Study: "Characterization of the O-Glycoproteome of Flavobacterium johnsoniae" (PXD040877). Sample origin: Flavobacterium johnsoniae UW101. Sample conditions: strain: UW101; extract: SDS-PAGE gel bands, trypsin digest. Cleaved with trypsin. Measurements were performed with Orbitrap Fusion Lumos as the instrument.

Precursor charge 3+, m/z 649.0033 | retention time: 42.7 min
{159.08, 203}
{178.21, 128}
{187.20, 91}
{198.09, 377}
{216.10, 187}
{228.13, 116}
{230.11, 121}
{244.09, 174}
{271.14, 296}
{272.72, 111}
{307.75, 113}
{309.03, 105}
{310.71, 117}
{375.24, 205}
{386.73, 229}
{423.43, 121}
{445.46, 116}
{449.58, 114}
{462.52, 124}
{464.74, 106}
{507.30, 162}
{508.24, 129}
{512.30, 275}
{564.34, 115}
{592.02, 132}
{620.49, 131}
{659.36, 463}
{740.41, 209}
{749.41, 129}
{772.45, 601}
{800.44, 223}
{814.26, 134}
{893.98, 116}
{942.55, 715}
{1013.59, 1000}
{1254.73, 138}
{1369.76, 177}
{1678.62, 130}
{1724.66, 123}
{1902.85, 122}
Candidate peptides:
- ASGMTQDQLAGILFHSLR (99%)
Formula: C84H137N25O26S
Theoretical neutral mass: 1943.9887 Da
Mass error: -0.3 ppm
Matched intensity: 64%
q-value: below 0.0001
Protein: Beta-lactamase domain protein (Fjoh_4881, A5FA92)
Measured neutral mass: 1943.988 Da
Peak labels:
{159.08, 203} (b2)
{178.21, 128} (?)
{187.20, 91} (?)
{198.09, 377} (b3-H2O)
{216.10, 187} (b3)
{228.13, 116} (?)
{230.11, 121} (int(TQ))
{244.09, 174} (int(QD))
{271.14, 296} (?)
{272.72, 111} (?)
{307.75, 113} (?)
{309.03, 105} (?)
{310.71, 117} (?)
{375.24, 205} (y3)
{386.73, 229} (y6++)
{423.43, 121} (?)
{445.46, 116} (?)
{449.58, 114} (?)
{462.52, 124} (?)
{464.74, 106} (?)
{507.30, 162} (y9++)
{508.24, 129} (?)
{512.30, 275} (y4)
{564.34, 115} (?)
{592.02, 132} (?)
{620.49, 131} (?)
{659.36, 463} (y5)
{740.41, 209} (y13-H2O++)
{749.41, 129} (y13++)
{772.45, 601} (y6)
{800.44, 223} (?)
{814.26, 134} (?)
{893.98, 116} (?)
{942.55, 715} (y8)
{1013.59, 1000} (y9)
{1254.73, 138} (y11)
{1369.76, 177} (y12)
{1678.62, 130} (?)
{1724.66, 123} (?)
{1902.85, 122} (?)